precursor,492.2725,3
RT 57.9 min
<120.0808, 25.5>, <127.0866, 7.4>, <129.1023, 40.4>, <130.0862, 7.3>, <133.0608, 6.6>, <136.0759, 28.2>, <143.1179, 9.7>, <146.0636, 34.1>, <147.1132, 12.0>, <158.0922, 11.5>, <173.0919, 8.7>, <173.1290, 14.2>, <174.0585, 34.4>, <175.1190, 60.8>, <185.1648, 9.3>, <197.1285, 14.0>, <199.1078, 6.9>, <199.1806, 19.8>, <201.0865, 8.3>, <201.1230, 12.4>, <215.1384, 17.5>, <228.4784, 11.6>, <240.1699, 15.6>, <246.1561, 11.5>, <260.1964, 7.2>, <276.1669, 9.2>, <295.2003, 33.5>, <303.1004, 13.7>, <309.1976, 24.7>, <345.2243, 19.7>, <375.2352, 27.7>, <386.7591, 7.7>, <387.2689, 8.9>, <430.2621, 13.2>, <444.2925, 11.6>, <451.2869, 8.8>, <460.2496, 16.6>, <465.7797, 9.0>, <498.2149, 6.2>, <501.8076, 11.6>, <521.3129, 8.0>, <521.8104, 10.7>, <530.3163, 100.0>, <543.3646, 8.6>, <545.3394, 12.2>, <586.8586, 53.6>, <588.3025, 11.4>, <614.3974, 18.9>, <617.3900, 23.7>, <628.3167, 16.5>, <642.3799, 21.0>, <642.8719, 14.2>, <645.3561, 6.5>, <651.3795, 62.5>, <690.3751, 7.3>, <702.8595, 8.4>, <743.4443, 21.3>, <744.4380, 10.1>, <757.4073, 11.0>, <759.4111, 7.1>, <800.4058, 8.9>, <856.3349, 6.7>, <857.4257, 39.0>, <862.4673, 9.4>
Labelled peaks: 175.1190 y1; 386.7591 y6^2; 451.2869 y7^2; 501.8076 y8^2; 530.3163 y9^2; 586.8586 y10^2; 651.3795 y11^2; 174.0585 b1; 303.1004 b2; 158.0922 y1-NH3; 521.3129 y9-H2O^2; 642.3799 y11-H2O^2; 642.8719 y11-NH3^2; 146.0636 a1
Ranking:
* [Acetyl]-MEIGTEISRKIR, probability 99%
PTMs: acetylation on the N-terminus
Calculated monoisotopic mass: 1473.7973 Da
Share of listed intensity explained: 38%
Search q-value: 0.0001
Protein's organism: Homo sapiens
Neutral mass: 1473.796 Da
Order not fixed by the main ion series: I7-I11

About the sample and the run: The sample analysed here came from Homo sapiens. Proteolysis was carried out with trypsin. Instrument = Orbitrap Exploris 480; fragmentation = HCD.